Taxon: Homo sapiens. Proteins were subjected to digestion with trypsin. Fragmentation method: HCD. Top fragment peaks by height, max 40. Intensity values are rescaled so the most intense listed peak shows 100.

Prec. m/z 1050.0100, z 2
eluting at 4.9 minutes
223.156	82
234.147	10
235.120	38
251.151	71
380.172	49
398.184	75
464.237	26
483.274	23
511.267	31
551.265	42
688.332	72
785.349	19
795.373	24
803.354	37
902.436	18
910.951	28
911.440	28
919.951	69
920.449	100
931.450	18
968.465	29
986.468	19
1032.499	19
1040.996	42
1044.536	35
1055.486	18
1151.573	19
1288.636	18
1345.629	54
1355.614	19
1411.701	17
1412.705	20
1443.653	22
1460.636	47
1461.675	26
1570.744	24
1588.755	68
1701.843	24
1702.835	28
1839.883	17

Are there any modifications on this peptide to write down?
No reportable modification.

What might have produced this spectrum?
YPHIKDGEDLKDHSTESK
Chance of being right: 0.99

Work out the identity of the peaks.
  920.449 y16²⁺+i
  223.156 HI-CO internal
  398.184 b3
  688.332 y6
  251.151 HI internal
  919.951 y16²⁺
  1588.755 y14
  1345.629 y12
  380.172 b3-H2O
  1460.636 y13
  1040.996 precursor-H2O²⁺
  551.265 y5
  235.120 PH internal
  803.354 y7
  1044.536 y9
  511.267 b4
  968.465 y17²⁺
  910.951 y16-H2O²⁺
  911.440 y16-NH3²⁺
  1702.835 y15+i
  464.237 y4
  1701.843 y15
  1570.744 y14-H2O
  483.274 a4
  1412.705 b12+i
  785.349 y7-H2O
  931.450 y8
  1055.486 b9
  1411.701 b12
  234.147 y2

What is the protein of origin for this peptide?
LIM domain and actin-binding protein 1 (LIMA1, Q9UHB6), residues 142 to 159.

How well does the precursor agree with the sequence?
The calculated m/z comes out at 1050.0056, for an error of +4.2 ppm.

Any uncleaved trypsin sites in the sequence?
2 altogether: after K5 and K11.